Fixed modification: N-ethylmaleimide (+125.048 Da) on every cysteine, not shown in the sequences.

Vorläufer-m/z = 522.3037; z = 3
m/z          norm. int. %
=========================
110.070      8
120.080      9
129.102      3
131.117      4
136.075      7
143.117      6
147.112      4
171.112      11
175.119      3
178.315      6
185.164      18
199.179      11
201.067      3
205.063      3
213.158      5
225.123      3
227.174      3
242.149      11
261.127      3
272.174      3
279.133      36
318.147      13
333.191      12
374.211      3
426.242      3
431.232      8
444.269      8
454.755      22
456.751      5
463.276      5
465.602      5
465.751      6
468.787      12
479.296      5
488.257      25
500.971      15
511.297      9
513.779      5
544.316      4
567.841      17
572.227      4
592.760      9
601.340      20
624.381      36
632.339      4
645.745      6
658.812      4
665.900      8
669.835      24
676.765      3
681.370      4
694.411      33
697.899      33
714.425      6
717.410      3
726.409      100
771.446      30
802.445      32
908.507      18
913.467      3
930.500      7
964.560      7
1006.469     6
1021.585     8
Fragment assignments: y1 +R at 175.119 | y4 +GQQ at 488.257 | y5 +L at 601.340 | y6 +L at 714.425 | y7 +G at 771.446 | y8 +H at 908.507 | y8 2+ at 454.755 | y9 +L at 1021.585 | y9 2+ at 511.297 | y11 2+ +IL at 624.381 | y12 2+ +M[Oxidation] at 697.899 | y12 3+ at 465.602 | y13 2+ +G at 726.409 | b2 +LG at 171.112 | b3 +M[Oxidation] at 318.147 | b4 +I at 431.232 | b5 +L at 544.316 | b8 2+ +LHG at 426.242 | b9 +L at 964.560 | b11 2+ +LG at 567.841 | y12-CH4SO 2+ at 665.900 | y13-CH4SO 2+ at 694.411 | a2 at 143.117 | prec-CH4SO 3+ at 500.971 | int(IL-CO) at 199.179 | int(GM[Oxidation]) at 205.063 | int(IL) at 227.174 | int(M[Oxidation]I) at 261.127 | int(M[Oxidation]IL) at 374.211 | imm. H at 110.070
Candidate sequences:
1. LGM[Oxidation]ILLHGLLGQQR: almost certain
Formula: C69H121N21O18S; Theoretical neutral mass: 1563.8919 Da; Error: -1.7 ppm; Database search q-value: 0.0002; Observed mass: 1563.889 Da; Residues whose order the peaks leave open: none

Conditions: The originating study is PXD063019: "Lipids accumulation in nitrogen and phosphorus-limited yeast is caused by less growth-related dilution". Species in the dataset: Yarrowia lipolytica and Rhodotorula toruloides. Sample details: strain: IFO0880; material: cells; method: label-free data-dependent acquisition, Orbitrap Fusion Lumos. The protein sample was treated with trypsin for digestion. The data were collected using HCD fragmentation.